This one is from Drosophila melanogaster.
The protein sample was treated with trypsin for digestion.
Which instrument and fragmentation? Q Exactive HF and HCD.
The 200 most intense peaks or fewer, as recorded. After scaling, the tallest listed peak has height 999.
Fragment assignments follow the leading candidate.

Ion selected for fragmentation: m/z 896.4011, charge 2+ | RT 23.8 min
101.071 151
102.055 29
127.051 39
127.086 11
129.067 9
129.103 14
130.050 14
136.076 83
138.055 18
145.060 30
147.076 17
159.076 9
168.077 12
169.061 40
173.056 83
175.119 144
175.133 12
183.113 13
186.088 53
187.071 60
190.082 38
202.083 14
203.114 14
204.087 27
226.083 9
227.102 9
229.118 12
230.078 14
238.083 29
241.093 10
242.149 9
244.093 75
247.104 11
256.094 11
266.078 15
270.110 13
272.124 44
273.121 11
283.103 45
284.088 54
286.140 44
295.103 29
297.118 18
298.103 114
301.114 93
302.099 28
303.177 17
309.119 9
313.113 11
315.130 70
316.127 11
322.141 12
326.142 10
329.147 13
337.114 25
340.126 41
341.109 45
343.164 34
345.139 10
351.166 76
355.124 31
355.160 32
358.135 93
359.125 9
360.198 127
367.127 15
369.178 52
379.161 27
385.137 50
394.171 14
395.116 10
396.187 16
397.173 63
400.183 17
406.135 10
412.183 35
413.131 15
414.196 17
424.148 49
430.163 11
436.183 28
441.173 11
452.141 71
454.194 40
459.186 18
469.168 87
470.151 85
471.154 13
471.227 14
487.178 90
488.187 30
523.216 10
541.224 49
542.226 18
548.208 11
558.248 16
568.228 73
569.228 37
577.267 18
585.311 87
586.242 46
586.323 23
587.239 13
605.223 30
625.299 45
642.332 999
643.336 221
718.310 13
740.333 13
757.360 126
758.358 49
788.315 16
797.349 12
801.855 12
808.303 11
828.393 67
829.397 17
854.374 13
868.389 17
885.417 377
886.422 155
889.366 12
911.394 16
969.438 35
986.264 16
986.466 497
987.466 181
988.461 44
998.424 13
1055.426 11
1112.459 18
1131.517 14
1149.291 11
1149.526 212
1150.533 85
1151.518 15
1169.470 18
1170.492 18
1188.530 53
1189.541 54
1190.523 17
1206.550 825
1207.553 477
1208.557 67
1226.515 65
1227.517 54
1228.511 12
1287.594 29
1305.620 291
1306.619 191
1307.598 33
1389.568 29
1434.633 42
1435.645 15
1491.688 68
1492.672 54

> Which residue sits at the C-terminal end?
Residue: arginine (R).

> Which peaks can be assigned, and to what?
{"175.119": "y1 +R", "303.177": "y2 +Q", "360.198": "y3 +G", "585.311": "y5 +PQ", "642.332": "y6 +G", "757.360": "y7 +D", "828.393": "y8 +A", "885.417": "y9 +G", "986.466": "y10 +T", "1149.526": "y11 +Y", "1206.550": "y12 +G", "1305.620": "y13 +V", "1491.688": "y15 +GE", "173.056": "b2 +GD", "301.114": "b3 +Q", "358.135": "b4 +G", "487.178": "b5 +E", "586.242": "b6 +V", "471.227": "y4-NH3", "625.299": "y6-NH3", "740.333": "y7-NH3", "868.389": "y9-NH3", "969.438": "y10-NH3", "1131.517": "y11-H2O", "1188.530": "y12-H2O", "801.855": "y16-NH3++", "283.103": "b3-H2O", "284.088": "b3-NH3", "340.126": "b4-H2O", "341.109": "b4-NH3", "469.168": "b5-H2O", "470.151": "b5-NH3", "788.315": "b8-H2O", "889.366": "b9-H2O", "145.060": "a2", "273.121": "a3", "459.186": "a5", "558.248": "a6", "129.067": "int GA", "159.076": "int TG", "169.061": "int GE-H2O", "186.088": "int QG", "187.071": "int GE", "229.118": "int EV", "244.093": "int DQ", "270.110": "int DGP", "286.140": "int GEV", "297.118": "int QGE-H2O", "315.130": "int QGE", "322.141": "int GYT", "343.164": "int GEVG", "345.139": "int TGAD", "379.161": "int GYTG", "414.196": "int QGEV", "101.071": "Q immonium", "102.055": "E immonium", "136.076": "Y immonium", "471.154": "b5-NH3 isotope", "643.336": "y6 isotope", "758.358": "y7 isotope", "829.397": "y8 isotope", "886.422": "y9 isotope", "987.466": "y10 isotope", "988.461": "y10 2nd isotope", "1150.533": "y11 isotope", "1189.541": "y12-H2O isotope", "1207.553": "y12 isotope", "1208.557": "y12 2nd isotope", "1306.619": "y13 isotope"}

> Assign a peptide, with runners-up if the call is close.
GDQGEVGYTGADGPQGQR [confident, 99%]

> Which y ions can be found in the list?
y1, y2, y3, y5, y6, y7, y8, y9, y10, y11, y12, y13 and y15.

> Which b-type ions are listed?
b2, b3, b4, b5 and b6.